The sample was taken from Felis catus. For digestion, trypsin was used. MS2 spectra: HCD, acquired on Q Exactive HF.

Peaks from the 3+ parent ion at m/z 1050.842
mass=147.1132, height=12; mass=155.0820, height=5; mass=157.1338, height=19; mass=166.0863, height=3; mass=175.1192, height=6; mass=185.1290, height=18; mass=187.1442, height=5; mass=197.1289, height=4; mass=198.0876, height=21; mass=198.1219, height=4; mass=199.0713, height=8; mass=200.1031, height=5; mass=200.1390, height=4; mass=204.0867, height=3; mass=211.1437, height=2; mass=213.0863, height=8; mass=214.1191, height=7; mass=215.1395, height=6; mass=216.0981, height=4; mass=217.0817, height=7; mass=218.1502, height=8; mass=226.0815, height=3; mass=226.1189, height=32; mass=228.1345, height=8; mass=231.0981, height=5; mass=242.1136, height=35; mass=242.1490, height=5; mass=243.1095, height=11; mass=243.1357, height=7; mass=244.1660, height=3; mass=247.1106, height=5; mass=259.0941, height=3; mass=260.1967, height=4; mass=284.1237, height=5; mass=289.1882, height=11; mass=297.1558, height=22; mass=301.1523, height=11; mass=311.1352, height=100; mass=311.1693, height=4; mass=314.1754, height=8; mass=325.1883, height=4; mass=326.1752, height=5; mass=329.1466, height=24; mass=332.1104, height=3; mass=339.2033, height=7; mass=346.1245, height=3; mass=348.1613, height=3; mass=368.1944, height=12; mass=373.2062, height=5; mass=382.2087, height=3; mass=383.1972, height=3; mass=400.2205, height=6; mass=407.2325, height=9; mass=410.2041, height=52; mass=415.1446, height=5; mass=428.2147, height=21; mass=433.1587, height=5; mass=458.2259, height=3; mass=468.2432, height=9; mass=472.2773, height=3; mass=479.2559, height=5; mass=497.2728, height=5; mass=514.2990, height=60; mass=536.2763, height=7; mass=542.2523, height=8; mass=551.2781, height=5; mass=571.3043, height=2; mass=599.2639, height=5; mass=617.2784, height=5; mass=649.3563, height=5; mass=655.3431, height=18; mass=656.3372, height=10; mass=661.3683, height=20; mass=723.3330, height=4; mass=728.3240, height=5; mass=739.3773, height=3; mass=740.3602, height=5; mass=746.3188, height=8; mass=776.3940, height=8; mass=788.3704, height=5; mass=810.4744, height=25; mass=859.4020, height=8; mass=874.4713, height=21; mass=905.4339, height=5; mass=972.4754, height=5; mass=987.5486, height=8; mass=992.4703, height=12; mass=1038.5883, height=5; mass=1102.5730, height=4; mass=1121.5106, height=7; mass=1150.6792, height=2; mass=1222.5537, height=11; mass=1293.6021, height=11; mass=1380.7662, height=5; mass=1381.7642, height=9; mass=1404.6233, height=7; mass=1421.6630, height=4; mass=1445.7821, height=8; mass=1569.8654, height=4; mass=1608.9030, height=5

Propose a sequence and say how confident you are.
* ALESSEELLETANQTLQATESEDFPQAAK 99%

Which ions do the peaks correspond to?
y5 (514.2990), int PQA (297.1558), y6 (661.3683), a2 (157.1338), b2 (185.1290), int PQAA (368.1944), y1 (147.1132), y9 (992.4703), y3 (289.1882), y11 (1222.5537), y12 (1293.6021), int QAT (301.1523), y2 (218.1502), y7 (776.3940), b7 (746.3188), b8 (859.4020), b3 (314.1754), y10 (1121.5106), y13-NH3 (1404.6233), y4-NH3 (400.2205), int ESSE (433.1587), b6 (617.2784), y8 (905.4339), y5-NH3 (497.2728), b9 (972.4754), b6-H2O (599.2639), y2-H2O (200.1390), y13 (1421.6630), b4-H2O (383.1972), int SEE (346.1245), int SED (332.1104)

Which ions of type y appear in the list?
y1, y2, y3, y5, y6, y7, y8, y9, y10, y11, y12 and y13.